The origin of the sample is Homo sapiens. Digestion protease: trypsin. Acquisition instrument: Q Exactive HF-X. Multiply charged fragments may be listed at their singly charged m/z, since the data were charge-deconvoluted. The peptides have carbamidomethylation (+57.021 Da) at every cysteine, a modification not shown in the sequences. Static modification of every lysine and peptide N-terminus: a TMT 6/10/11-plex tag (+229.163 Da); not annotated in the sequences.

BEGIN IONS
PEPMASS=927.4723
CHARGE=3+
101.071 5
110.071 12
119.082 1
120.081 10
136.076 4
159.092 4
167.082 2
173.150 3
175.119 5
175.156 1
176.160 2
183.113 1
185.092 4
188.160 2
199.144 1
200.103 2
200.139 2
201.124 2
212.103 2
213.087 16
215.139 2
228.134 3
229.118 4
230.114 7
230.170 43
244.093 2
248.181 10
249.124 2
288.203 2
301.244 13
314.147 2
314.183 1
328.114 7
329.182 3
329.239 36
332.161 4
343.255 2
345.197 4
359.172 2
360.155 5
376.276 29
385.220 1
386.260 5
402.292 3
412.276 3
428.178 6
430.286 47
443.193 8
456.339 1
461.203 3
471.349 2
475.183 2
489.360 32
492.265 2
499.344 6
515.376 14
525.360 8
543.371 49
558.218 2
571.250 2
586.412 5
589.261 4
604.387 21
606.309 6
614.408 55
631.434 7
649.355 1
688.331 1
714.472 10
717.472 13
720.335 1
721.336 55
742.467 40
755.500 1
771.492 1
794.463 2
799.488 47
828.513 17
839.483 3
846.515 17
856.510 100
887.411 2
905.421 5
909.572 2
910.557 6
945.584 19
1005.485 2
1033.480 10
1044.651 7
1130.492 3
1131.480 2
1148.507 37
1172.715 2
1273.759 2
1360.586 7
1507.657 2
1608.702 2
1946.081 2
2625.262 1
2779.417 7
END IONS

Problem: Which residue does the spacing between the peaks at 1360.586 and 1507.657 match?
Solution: It works out to 147.071, which fits phenylalanine (F) (residue mass 147.068).

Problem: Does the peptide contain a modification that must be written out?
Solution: Modifications to report: none.

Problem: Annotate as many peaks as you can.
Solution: 376.276: y1 +K | 489.360: y2 +L | 604.387: y3 +D | 717.472: y4 +L | 846.515: y5 +E | 945.584: y6 +V | 1044.651: y7 +V | 1172.715: y8 +Q | 1273.759: y9 +T | 345.197: b1 +D | 492.265: b2 +F | 606.309: b3 +N | 721.336: b4 +D | 905.421: b6 +PS | 1033.480: b7 +Q | 1148.507: b8 +D | 1360.586: b10 +PD | 1507.657: b11 +F | 1608.702: b12 +T | 471.349: y2-H2O | 887.411: b6-H2O | 1130.492: b8-H2O | 1131.480: b8-NH3 | 1005.485: a7 | 328.114: internal DPD | 329.182: internal TQV | 360.155: internal PDF | 428.178: internal DPSQ | 461.203: internal PDFT | 475.183: internal DPDF | 589.261: internal PDFTQ | 688.331: internal PDFTQV | 101.071: Imm-Q | 120.081: Imm-F | 230.170: intact tag

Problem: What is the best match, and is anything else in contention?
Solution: DFNDPSQDPDFTQVVELDLK
Confidence in the match: 99%

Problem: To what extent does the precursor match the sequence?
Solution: Calc. m/z 927.4725, error -0.3 ppm.

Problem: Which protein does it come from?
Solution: Cytoplasmic aconitate hydratase (ACO1, P21399), residues 345 to 364.

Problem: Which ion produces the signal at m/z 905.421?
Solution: The ion at m/z 905.421 is b6, corresponding to the first 6 residues (DFNDPS), charge 1+.

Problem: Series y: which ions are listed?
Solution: y1, y2, y3, y4, y5, y6, y7, y8 and y9.